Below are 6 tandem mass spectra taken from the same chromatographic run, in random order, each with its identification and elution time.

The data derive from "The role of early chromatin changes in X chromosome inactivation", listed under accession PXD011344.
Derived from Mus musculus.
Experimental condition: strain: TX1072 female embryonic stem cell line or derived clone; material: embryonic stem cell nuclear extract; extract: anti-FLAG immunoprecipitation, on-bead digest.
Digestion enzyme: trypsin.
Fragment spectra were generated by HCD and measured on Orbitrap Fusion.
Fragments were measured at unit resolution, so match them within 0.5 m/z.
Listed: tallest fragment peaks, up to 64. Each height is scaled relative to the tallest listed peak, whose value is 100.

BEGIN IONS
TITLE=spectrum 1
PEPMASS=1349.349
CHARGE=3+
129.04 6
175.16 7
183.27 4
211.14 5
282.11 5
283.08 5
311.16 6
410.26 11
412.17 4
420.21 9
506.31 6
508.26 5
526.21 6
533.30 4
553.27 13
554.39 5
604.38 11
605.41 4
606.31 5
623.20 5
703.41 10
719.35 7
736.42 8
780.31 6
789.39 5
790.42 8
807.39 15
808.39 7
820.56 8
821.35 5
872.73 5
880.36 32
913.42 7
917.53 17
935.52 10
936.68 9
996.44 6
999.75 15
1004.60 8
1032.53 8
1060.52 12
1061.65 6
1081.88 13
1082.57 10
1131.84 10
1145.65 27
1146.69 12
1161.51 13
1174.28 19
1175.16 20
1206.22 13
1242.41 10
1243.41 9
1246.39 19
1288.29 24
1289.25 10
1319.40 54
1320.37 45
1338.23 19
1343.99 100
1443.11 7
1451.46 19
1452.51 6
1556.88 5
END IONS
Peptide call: FYTNPIAKPIPQTPESVGNKNNSSSNVEDTIVALNMR [99%]
Fragment assignments:
| m/z | ion |
|---|---|
| 175.16 | y1+ |
| 420.21 | y3+ |
| 533.30 | y4+ |
| 604.38 | y5+ |
| 703.41 | y6+ |
| 917.53 | y8+ |
| 1161.51 | y10+ |
| 996.44 | y18++ |
| 1081.88 | y20++ |
| 1131.84 | y21++ |
| 1175.16 | y22++ |
| 1288.29 | y24++ |
| 1451.46 | y27++ |
| 1174.28 | y33+++ |
| 311.16 | b2+ |
| 412.17 | b3+ |
| 526.21 | b4+ |
| 623.20 | b5+ |
| 736.42 | b6+ |
| 807.39 | b7+ |
| 935.52 | b8+ |
| 1145.65 | b10+ |
| 1206.22 | b22++ |
| 508.26 | b4-H2O+ |
| 606.31 | b5-NH3+ |
| 719.35 | b6-NH3+ |
| 789.39 | b7-H2O+ |
| 790.42 | b7-NH3+ |
| 1004.60 | a9+ |
| 1032.53 | y9+ or b9+ |
| 605.41 | y5+ M+1 |
| 808.39 | b7+ M+1 |
| 1146.69 | b10+ M+1 |
Elution time: 66.5 minutes

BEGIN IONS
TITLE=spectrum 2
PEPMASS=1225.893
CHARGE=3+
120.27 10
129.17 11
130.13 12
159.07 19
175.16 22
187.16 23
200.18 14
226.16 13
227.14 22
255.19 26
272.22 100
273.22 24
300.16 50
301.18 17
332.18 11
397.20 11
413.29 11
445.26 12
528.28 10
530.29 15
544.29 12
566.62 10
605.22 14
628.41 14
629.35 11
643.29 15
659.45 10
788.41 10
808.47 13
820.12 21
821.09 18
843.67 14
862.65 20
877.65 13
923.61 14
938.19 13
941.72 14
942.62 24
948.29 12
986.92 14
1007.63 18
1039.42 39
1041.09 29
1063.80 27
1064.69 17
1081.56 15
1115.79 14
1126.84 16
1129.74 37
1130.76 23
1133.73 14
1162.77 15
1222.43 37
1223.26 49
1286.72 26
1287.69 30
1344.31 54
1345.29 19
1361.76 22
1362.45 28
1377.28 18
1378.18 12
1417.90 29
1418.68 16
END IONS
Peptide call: WILDTDVFNEWMNEEDYEVDENRKPVSFR [99%]
Fragment assignments:
| m/z | ion |
|---|---|
| 175.16 | y1+ |
| 605.22 | y5+ |
| 445.26 | y7++ |
| 820.12 | y13++ |
| 877.65 | y14++ |
| 628.41 | y15+++ |
| 1063.80 | y17++ |
| 1222.43 | y19++ |
| 1286.72 | y20++ |
| 300.16 | b2+ |
| 413.29 | b3+ |
| 528.28 | b4+ |
| 272.22 | a2+ |
| 120.27 | imm. F |
| 159.07 | imm. W |
Elution time: 99.7 minutes

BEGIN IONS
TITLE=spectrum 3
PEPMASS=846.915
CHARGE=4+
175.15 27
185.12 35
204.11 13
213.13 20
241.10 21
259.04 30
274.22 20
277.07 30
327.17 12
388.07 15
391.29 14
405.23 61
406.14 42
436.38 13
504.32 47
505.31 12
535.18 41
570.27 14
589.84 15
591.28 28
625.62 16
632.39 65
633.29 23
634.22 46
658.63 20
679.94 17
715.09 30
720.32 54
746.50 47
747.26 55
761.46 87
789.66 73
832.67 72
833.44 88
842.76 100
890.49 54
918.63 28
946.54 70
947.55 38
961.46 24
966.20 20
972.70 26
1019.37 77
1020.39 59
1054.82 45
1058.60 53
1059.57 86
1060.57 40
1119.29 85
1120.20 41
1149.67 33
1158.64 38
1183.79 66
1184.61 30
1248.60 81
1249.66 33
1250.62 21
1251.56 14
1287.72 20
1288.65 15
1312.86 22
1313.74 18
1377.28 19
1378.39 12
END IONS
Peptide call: IVNHLEKESQEFLRSPEAEEEEEQVMVR [99%]
Fragment assignments:
| m/z | ion |
|---|---|
| 175.15 | y1+ |
| 274.22 | y2+ |
| 405.23 | y3+ |
| 504.32 | y4+ |
| 632.39 | y5+ |
| 761.46 | y6+ |
| 890.49 | y7+ |
| 966.20 | y16++ |
| 213.13 | b2+ |
| 327.17 | b3+ |
| 589.84 | b10++ |
| 679.94 | b17+++ |
| 1054.82 | b18++ |
| 1119.29 | b19++ |
| 746.50 | b19+++ |
| 1183.79 | b20++ |
| 789.66 | b20+++ |
| 1248.60 | b21++ |
| 832.67 | b21+++ |
| 1312.86 | b22++ |
| 1377.28 | b23++ |
| 918.63 | b23+++ |
| 961.46 | b24+++ |
| 185.12 | a2+ |
| 1019.37 | y8+ or b17++ |
| 842.76 | precursor-H2O++++ |
| 505.31 | y4+ M+1 |
| 633.29 | y5+ M+1 |
Elution time: 50.4 minutes

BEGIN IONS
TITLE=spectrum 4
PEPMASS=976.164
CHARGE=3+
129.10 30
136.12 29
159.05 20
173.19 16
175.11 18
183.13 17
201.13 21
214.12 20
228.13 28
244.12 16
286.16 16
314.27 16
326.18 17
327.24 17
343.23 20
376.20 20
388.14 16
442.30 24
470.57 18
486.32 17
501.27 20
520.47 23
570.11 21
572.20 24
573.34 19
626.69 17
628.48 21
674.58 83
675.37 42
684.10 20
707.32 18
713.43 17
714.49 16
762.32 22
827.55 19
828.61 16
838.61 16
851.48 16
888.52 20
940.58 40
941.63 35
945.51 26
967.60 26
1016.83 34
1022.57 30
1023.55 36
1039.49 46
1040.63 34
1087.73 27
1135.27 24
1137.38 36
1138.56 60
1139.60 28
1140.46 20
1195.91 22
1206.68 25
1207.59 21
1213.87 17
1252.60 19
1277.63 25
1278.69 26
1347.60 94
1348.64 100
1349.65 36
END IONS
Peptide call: GIDAEKVNLVVNLDVPLDWETYMHR [99%]
Fragment assignments:
| m/z | ion |
|---|---|
| 175.11 | y1+ |
| 707.32 | y5+ |
| 1137.38 | y8+ |
| 1347.60 | y10+ |
| 286.16 | b3+ |
| 486.32 | b5+ |
| 713.43 | b7+ |
| 827.55 | b8+ |
| 940.58 | b9+ |
| 1039.49 | b10+ |
| 520.47 | b10++ |
| 1138.56 | b11+ |
| 570.11 | b11++ |
| 1252.60 | b12+ |
| 626.69 | b12++ |
| 674.58 | b13-H2O++ or y10++ |
| 1022.57 | y7+ or b10-NH3+ |
| 136.12 | imm. Y |
| 159.05 | imm. W |
| 1040.63 | b10+ M+1 |
| 1139.60 | b11+ M+1 |
Elution time: 97.3 minutes

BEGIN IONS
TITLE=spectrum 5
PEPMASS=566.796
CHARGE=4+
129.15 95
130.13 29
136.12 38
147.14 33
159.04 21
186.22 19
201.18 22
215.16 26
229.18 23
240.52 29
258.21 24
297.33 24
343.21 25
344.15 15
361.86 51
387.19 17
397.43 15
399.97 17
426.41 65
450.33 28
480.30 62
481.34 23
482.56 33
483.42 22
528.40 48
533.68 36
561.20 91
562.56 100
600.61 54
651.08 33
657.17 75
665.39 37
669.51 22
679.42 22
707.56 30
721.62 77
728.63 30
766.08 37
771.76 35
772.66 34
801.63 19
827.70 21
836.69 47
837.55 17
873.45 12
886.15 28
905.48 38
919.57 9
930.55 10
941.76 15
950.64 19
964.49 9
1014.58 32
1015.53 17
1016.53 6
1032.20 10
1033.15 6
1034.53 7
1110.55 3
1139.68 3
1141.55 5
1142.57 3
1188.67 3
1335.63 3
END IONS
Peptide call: RADHLEELLEQHKGSSLSSK [99%]
Fragment assignments:
| m/z | ion |
|---|---|
| 147.14 | y1+ |
| 665.39 | y7+ |
| 930.55 | y9+ |
| 651.08 | y12++ |
| 707.56 | y13++ |
| 771.76 | y14++ |
| 836.69 | y15++ |
| 343.21 | b3+ |
| 480.30 | b4+ |
| 240.52 | b4++ |
| 297.33 | b5++ |
| 361.86 | b6++ |
| 426.41 | b7++ |
| 964.49 | b8+ |
| 827.70 | y15-H2O++ |
| 1188.67 | b10-H2O+ |
| 129.15 | a1+ or y1-H2O+ |
| 562.56 | precursor-H2O++++ |
| 481.34 | b4+ M+1 |
Elution time: 21.2 minutes

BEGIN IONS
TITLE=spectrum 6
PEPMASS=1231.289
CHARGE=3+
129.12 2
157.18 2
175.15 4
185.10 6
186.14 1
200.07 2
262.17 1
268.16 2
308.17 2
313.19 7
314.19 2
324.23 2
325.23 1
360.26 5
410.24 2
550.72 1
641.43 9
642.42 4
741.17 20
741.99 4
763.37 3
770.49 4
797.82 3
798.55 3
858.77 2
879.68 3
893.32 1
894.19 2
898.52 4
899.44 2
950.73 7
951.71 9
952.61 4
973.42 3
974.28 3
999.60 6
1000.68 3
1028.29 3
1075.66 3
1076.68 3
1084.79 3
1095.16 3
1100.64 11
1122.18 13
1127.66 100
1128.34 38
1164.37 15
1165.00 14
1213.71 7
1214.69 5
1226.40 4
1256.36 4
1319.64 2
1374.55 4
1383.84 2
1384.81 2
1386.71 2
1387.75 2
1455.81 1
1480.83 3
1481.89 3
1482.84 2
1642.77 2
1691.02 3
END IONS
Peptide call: LAQPPEFYEEAKLDDTSYNPGLLTTQEPAIGKR [99%]
Fragment assignments:
| m/z | ion |
|---|---|
| 175.15 | y1+ |
| 360.26 | y3+ |
| 641.43 | y6+ |
| 770.49 | y7+ |
| 898.52 | y8+ |
| 999.60 | y9+ |
| 1100.64 | y10+ |
| 1213.71 | y11+ |
| 1383.84 | y13+ |
| 1480.83 | y14+ |
| 741.17 | y14++ |
| 879.68 | y16++ |
| 973.42 | y18++ |
| 1127.66 | y30+++ |
| 185.10 | b2+ |
| 313.19 | b3+ |
| 410.24 | b4+ |
| 1075.66 | b9+ |
| 1164.37 | y31-NH3+++ or y31-H2O+++ |
| 642.42 | y6+ M+1 |
| 899.44 | y8+ M+1 |
| 1000.68 | y9+ M+1 |
| 1214.69 | y11+ M+1 |
| 1384.81 | y13+ M+1 |
| 1481.89 | y14+ M+1 |
Elution time: 71.1 minutes